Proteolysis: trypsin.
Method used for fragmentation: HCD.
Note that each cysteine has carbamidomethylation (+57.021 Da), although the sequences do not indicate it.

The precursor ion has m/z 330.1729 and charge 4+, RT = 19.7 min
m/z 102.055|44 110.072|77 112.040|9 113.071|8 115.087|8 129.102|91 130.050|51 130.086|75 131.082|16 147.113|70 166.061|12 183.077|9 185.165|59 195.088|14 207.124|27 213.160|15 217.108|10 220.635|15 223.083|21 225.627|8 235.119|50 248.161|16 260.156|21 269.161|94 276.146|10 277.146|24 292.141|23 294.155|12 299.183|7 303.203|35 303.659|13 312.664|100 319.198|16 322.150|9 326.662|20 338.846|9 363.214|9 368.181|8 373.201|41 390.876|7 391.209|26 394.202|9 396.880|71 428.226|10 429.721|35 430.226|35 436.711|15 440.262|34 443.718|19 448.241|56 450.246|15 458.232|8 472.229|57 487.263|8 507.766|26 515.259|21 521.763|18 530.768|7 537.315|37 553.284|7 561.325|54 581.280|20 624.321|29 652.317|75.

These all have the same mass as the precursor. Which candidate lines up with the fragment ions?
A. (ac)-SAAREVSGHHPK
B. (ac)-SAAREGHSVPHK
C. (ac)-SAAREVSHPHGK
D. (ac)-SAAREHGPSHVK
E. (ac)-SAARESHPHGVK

Choose E, (ac)-SAARESHPHGVK.

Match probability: 99%
Peak labels: 147.11 y1 +K; 303.20 y3 +GV; 440.26 y4 +H; 220.64 y4²⁺; 537.32 y5 +P; 269.16 y5²⁺; 373.20 y10³⁺; 396.88 y11³⁺ +A; 130.05 b1 +(ac)-S; 428.23 b4 +AAR; 129.10 y1-H2O; 130.09 y1-NH3; 183.08 b2-H2O; 102.06 a1; 292.14 PHG internal; 294.16 HGV internal; 299.18 AAR internal; 322.15 SHP internal; 391.21 PHGV internal; 110.07 immonium H